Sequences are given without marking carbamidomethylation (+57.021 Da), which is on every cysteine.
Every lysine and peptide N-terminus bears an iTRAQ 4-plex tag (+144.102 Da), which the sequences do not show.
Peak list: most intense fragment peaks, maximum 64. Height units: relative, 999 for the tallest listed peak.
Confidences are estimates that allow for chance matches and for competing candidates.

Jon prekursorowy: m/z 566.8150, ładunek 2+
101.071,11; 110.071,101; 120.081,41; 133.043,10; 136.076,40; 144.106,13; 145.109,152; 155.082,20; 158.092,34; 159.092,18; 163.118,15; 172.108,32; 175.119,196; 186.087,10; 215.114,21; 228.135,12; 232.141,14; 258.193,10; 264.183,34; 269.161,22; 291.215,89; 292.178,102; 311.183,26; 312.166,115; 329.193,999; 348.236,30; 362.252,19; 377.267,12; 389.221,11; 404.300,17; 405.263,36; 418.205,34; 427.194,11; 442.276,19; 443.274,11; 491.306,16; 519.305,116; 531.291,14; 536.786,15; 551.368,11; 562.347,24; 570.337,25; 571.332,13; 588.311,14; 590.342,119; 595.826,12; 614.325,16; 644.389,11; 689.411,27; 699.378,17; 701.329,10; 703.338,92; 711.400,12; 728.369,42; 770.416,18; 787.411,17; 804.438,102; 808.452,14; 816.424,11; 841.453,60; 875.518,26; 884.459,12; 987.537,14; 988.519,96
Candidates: {"FLNAVDPGR": "99%"}
PTMs: only the fixed ones; Formula: C48[13C]3H81N14[15N]O14; Theoretical neutral mass: 1131.6158 Da; Share of listed intensity explained: 72%; Bond coverage: 8 of 8; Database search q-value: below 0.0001; Source protein: Spectrin alpha chain, erythrocytic 1 (Spta1, P08032); Protein positions: 2318-2326; Protein's organism: Mus musculus; Precursor neutral mass: 1131.615 Da; Residues whose order the peaks leave open: none
Explained peaks: 120.081: imm(F); 145.109: intact tag; 155.082: int(PG); 158.092: y1-NH3; 175.119: y1; 186.087: int(NA); 215.114: y2-NH3; 228.135: int(LN); 232.141: y2; 264.183: a1; 292.178: b1; 311.183: y3-H2O; 312.166: y3-NH3; 329.193: y3; 377.267: a2; 405.263: b2; 427.194: y4-NH3; 491.306: a3; 519.305: b3; 562.347: a4; 590.342: b4; 614.325: y6; 689.411: b5; 728.369: y7; 787.411: b6-NH3; 804.438: b6; 841.453: y8; 884.459: b7-NH3

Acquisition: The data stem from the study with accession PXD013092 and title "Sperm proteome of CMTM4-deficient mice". Taxonomy: Mus musculus. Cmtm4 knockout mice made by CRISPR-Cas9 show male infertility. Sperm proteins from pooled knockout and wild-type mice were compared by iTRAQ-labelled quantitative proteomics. Recorded for this sample: material: sperm; itraq mix: Cmtm4 knockout and wild type. Cleavage enzyme: trypsin. Recorded on Q Exactive.